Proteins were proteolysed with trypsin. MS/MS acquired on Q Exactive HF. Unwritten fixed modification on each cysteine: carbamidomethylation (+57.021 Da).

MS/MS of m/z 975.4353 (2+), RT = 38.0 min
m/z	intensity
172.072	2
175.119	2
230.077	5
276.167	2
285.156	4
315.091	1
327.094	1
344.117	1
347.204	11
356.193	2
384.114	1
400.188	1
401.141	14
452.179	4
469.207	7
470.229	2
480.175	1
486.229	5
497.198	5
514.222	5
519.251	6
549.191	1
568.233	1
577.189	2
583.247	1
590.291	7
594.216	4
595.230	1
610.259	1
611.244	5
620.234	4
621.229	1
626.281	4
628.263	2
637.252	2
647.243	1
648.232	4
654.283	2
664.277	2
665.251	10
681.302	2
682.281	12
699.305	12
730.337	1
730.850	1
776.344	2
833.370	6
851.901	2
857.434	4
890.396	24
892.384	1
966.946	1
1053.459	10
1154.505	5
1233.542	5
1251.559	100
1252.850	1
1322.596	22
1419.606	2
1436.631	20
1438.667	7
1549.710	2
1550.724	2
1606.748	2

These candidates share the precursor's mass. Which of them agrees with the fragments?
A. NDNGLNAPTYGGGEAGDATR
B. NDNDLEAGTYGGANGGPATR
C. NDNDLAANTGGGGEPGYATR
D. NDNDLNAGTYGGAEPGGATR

The answer is NDNGLNAPTYGGGEAGDATR, option A. The counts of b and y ions that match are 22 for A, 7 for B, 6 for C and 6 for D.

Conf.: 0.99
Explained peaks: int NG at 172.07, y1 at 175.12, b2 at 230.08, y2 at 276.17, int NGL at 285.16, b3-NH3 at 327.09, b3 at 344.12, y3 at 347.20, int GLNA at 356.19, b4-NH3 at 384.11, b4 at 401.14, a5 at 486.23, b5-NH3 at 497.20, b5 at 514.22, y5 at 519.25, y6 at 590.29, b6-H2O at 610.26, b6-NH3 at 611.24, y13^2+ at 626.28, b6 at 628.26, b7-H2O at 681.30, b7-NH3 at 682.28, b7 at 699.31, y8 at 776.34, y9 at 833.37, y18-H2O^2+ at 851.90, y10 at 890.40, y11 at 1053.46, y12 at 1154.51, y13-H2O at 1233.54, y13 at 1251.56, y14 at 1322.60, y15-NH3 at 1419.61, y15 at 1436.63, y16 at 1549.71, y16 M+1 at 1550.72, y17 at 1606.75